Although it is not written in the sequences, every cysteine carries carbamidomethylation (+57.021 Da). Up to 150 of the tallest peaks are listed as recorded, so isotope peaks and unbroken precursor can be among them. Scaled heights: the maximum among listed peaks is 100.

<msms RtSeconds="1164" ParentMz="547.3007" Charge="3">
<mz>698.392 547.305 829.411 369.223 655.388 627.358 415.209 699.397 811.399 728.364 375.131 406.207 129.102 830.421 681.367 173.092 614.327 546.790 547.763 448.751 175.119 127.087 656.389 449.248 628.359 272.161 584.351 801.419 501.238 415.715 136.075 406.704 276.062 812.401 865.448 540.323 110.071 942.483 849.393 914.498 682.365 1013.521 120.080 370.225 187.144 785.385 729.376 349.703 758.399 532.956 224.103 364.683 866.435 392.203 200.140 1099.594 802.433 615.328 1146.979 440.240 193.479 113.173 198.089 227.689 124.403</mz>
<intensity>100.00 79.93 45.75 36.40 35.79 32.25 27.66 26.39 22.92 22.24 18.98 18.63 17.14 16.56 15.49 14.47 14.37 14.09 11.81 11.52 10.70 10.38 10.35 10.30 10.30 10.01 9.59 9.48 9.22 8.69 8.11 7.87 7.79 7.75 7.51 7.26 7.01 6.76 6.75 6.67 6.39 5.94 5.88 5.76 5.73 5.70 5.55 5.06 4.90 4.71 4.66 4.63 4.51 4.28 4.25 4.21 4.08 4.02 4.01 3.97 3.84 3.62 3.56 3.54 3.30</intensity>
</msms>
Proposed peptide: SRQELNTIASK(+43.01)PPR [strong, 90%]
Modifications: carbamylation on K11; Precursor error: +0.1 ppm; Bonds covered: 9 of 13; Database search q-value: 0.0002; Protein: Integrin alpha-M (ITGAM, P11215); Position in protein: 296-309; Taxon: Homo sapiens; Measured neutral mass: 1638.880 Da
Peak labels: y1 (175.12), y3 (369.22), y4 (540.32), y5 (627.36), y6 (698.39), y6++ (349.70), b4 (501.24), b5 (614.33), b6 (728.36), b6++ (364.68), b7 (829.41), b7++ (415.21), b8 (942.48), b9 (1013.52), y6-NH3 (681.37), b7-H2O (811.40), b7-H2O++ (406.21), a7 (801.42), a8 (914.50), internal-IAS (272.16), y3 13C (370.23), b5 13C (615.33), y5 13C (628.36), y6-NH3 13C (682.37), y6 13C (699.40), b7-H2O 13C (812.40), b7 13C (830.42)

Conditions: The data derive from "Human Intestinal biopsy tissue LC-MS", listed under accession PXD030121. Sample species: Homo sapiens. Sample conditions: material: colon biopsy tissue; clinical group: severe ulcerative colitis; treatment: none (no infliximab history). Digested with trypsin. The measurements used Orbitrap Exploris 480 as the mass spectrometer and HCD for fragmentation.